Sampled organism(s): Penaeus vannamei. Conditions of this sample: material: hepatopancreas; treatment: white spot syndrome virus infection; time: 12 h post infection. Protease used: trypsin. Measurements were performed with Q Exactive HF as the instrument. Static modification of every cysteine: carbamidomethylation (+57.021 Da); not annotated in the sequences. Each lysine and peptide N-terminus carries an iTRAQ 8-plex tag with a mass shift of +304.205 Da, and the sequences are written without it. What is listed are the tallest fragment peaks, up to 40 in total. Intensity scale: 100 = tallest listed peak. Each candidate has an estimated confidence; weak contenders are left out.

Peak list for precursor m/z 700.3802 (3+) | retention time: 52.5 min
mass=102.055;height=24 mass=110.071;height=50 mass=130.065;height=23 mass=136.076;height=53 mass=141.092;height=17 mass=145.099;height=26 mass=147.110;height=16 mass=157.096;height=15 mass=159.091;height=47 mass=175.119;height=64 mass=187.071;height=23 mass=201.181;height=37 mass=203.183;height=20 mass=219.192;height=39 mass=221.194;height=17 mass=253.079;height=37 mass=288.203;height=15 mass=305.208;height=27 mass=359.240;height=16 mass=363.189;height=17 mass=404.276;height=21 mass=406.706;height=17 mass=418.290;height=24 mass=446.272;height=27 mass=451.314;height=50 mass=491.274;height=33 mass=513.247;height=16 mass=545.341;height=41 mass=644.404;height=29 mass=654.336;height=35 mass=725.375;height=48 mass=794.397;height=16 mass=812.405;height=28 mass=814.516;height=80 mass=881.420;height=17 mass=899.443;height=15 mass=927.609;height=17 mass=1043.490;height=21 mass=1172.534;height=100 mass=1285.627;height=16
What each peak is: 175.12 [y1 +R], 288.20 [y2 +I], 359.24 [y3 +A], 446.27 [y4 +S], 545.34 [y5 +V], 644.40 [y6 +V], 814.52 [y8 +LG], 927.61 [y9 +I], 491.27 [b2 +GE], 654.34 [b3 +Y], 725.38 [b4 +A], 812.41 [b5 +S], 899.44 [b6 +S], 1043.49 [b8 +SG], 1172.53 [b9 +E], 1285.63 [b10 +I], 794.40 [b5-H2O], 881.42 [b6-H2O], 157.10 [internal-GV], 187.07 [internal-GE], 102.06 [imm E], 136.08 [imm Y]
Sequence: GEYASSSGEILGVVSAIR 0.99
Calculated mass: 2098.1213 Da | Share of listed intensity explained: 59% | Cleavages seen: 14 of 17 | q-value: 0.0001 | Neutral mass: 2098.119 Da | Termini: one end was not made by the enzyme | Residues the ladder does not order: G1-E2, S7-G8, L11-G12